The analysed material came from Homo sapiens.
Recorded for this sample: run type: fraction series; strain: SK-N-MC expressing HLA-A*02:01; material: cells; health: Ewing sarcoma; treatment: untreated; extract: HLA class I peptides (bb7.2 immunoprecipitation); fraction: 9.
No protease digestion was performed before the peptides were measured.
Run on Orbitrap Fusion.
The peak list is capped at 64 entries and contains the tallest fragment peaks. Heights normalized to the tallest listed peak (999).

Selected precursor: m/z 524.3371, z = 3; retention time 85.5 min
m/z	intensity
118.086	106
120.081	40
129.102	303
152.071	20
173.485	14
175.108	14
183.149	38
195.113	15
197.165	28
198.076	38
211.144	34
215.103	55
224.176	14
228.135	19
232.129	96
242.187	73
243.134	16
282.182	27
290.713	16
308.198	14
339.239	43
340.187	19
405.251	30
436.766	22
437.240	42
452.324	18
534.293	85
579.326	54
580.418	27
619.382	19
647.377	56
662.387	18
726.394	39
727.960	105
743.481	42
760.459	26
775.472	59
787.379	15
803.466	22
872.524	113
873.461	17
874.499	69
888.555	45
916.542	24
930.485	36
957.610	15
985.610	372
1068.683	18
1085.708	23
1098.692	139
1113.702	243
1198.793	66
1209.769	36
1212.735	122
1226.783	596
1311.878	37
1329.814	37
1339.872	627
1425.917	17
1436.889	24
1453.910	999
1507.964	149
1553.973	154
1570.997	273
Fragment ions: [(118.086, "y1"), (183.149, "internal-IP-CO"), (195.113, "internal-PP"), (211.144, "internal-IP"), (215.103, "y2-NH3"), (224.176, "b2-H2O"), (228.135, "internal-LN"), (232.129, "y2"), (242.187, "b2"), (243.134, "internal-LE"), (290.713, "b5++"), (308.198, "internal-PPL"), (339.239, "b3"), (340.187, "internal-PLE"), (405.251, "internal-PPPL"), (437.240, "internal-PPLE"), (452.324, "b4"), (534.293, "internal-PPPLE"), (580.418, "b5"), (647.377, "internal-PPPLEL"), (1085.708, "a10"), (1113.702, "b10"), (1198.793, "a11"), (1209.769, "b11-NH3"), (1226.783, "b11"), (1311.878, "a12"), (1329.814, "y12"), (1339.872, "b12"), (1425.917, "a13"), (1436.889, "b13-NH3"), (1453.910, "b13"), (1570.997, "p")]
Best hit: KIPLKPPPLELLNV, probability 99%
Calculated monoisotopic mass: 1569.9858 Da | Precursor error: +2.3 ppm | Share of listed intensity explained: 64% | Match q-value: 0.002 | Source protein: Nucleoporin NUP42 (NUP42, O15504) | Precursor neutral mass: 1569.989 Da | Residues the ladder does not order: K1-I2, P6-E10
Likely co-fragmented peptide: RLPPDFFGV, 2+, precursor 524.29. Ions: y2 175.108, b5 579.326, b6 726.394, b7 873.461, b8 930.485